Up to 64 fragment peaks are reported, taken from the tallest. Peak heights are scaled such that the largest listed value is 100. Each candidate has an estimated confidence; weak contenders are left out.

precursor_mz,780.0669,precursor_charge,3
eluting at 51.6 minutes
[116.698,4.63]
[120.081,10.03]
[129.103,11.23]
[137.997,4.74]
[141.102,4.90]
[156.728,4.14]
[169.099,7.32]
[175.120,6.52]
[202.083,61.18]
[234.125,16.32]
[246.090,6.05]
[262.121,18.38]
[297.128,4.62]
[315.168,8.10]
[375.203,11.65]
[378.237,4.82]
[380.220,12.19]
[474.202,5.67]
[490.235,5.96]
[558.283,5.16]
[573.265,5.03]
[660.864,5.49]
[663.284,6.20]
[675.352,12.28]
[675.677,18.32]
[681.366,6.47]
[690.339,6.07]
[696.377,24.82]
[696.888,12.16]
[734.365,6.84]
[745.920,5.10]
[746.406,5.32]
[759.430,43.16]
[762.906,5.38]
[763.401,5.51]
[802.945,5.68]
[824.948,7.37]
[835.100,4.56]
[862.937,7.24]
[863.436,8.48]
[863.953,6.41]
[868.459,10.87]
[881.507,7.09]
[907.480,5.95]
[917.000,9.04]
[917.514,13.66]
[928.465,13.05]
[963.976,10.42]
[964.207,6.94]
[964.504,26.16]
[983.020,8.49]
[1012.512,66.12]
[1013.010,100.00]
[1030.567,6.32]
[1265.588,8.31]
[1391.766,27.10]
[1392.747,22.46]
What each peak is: 175.120: y1; 759.430: y6; 380.220: y6++; 681.366: y12++; 762.906: y13++; 862.937: y15++; 928.465: y16++; 963.976: y17++; 1012.512: y18++; 202.083: b2; 315.168: b3; 663.284: int(PAMAEY); 120.081: Imm-F; 763.401: y13++ M+1; 863.436: y15++ M+1; 1013.010: y18++ M+1
Best match: SNIPAMAEYVFAAVDPSFPRR, probability 90%
Chemical formula: C106H160N28O30S; Monoisotopic mass: 2337.1576 Da; Precursor error: +9.1 ppm; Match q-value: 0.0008; Source protein: Aconitase (SAMN02745219_01632, A0A1M6G4Z4); Protein positions: 494-514; Precursor neutral mass: 2337.179 Da; Residues whose order the peaks leave open: S1-N2, A7-E8, V10-D15, P16-R20
Apparently also in the isolation window: NFLDIMNVPYTIVKGDLETR/3 at m/z 780.07, with 262.121: b2; 375.203: b3; 490.235: b4; 917.514: y8; 1391.766: y12

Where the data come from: The sample was sourced from Desulfofundulus sp. TPOSR. Sample details: strain: TPOSR (DSM 110707); genome: GCF_011393055.1; material: cells; treatment: lactate (20 mM) as electron donor; time: mid-exponential phase. Enzyme: trypsin. Instrument = Orbitrap Exploris 480; fragmentation = HCD.